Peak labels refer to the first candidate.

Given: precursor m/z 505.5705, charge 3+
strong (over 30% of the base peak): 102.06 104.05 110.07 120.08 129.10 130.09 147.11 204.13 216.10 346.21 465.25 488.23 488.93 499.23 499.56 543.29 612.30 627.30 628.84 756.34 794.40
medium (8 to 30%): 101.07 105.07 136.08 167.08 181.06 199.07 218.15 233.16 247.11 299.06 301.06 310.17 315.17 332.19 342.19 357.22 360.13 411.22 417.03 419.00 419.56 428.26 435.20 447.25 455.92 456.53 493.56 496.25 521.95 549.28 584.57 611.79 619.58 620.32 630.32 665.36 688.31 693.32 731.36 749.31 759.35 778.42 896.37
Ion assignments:
* 147.11 = y1
* 310.17 = y2
* 411.22 = y3
* 627.30 = y5
* 756.34 = y6
* 357.22 = b3
* 428.26 = b4
* 543.29 = b5
* 630.32 = b6
* 759.35 = b7
* 488.23 = b9(2+)
* 129.10 = y1-H2O
* 130.09 = y1-NH3
* 612.30 = b6-H2O
* 731.36 = a7
* 499.56 = precursor-H2O(3+)
* 102.06 = immonium E
* 136.08 = immonium Y
Top candidate: RSIADSEESETYK 99%
Theoretical neutral mass: 1513.6896 Da
Error: +0.0 ppm
Explained intensity: 41%
Backbone bonds with an ion: 10 of 12
Precursor neutral mass: 1513.690 Da

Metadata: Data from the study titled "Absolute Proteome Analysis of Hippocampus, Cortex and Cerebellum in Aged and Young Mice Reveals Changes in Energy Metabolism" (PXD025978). Organism(s): Mus musculus. Conditions of this sample: strain: C57BL/10J; extract: SDS lysate, MED FASP LysC and trypsin digest. The sample was digested using trypsin. Instrument used: Q Exactive HF. Fragmentation used: HCD.